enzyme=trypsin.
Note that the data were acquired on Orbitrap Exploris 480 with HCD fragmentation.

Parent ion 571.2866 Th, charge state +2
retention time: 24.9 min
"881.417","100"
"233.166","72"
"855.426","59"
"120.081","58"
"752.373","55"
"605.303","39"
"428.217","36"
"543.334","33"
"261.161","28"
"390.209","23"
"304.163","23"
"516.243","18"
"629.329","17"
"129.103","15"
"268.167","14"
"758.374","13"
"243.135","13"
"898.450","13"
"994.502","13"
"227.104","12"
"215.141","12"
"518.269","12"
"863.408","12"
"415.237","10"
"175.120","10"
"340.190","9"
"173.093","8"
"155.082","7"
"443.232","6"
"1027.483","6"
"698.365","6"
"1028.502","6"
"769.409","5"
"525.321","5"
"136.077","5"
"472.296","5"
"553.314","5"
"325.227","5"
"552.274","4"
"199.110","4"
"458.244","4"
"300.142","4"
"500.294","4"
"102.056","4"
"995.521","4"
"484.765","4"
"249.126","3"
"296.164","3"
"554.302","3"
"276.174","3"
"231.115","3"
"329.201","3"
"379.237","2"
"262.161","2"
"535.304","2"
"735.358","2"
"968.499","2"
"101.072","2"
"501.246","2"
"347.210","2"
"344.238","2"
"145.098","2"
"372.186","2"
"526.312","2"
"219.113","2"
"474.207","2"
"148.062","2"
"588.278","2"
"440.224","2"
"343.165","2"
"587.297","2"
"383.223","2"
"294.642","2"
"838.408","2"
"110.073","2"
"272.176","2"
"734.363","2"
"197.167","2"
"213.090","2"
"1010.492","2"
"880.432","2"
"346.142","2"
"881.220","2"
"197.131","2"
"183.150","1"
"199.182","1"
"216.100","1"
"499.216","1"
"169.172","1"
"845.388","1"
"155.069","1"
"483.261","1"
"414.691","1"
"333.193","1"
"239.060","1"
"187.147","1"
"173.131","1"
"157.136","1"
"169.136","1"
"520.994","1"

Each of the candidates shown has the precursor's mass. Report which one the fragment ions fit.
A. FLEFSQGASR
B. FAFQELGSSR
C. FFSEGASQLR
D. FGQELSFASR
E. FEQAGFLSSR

A - FLEFSQGASR. How many b and y ions match? 10 for A, 4 for B, 2 for C, 4 for D and 3 for E.

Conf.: near certain
Ion assignments: 101.072 = Imm-Q, 102.056 = Imm-E, 120.081 = Imm-F, 175.120 = y1, 216.100 = int SQ, 233.166 = a2, 261.161 = b2, 294.642 = y6-NH3++, 333.193 = y3, 372.186 = b3-H2O, 390.209 = b3, 501.246 = y5-NH3, 518.269 = y5, 587.297 = y6-H2O, 588.278 = y6-NH3, 605.303 = y6, 734.363 = b6-H2O, 735.358 = y7-NH3, 752.373 = b6, 863.408 = b8-NH3, 880.432 = b8, 881.417 = y8, 994.502 = y9
Looks chimeric with: IEEAYNFVR, charge 2, m/z 570.79; its peaks: 243.135 = b2, 535.304 = y4, 698.365 = y5, 769.409 = y6, 898.450 = y7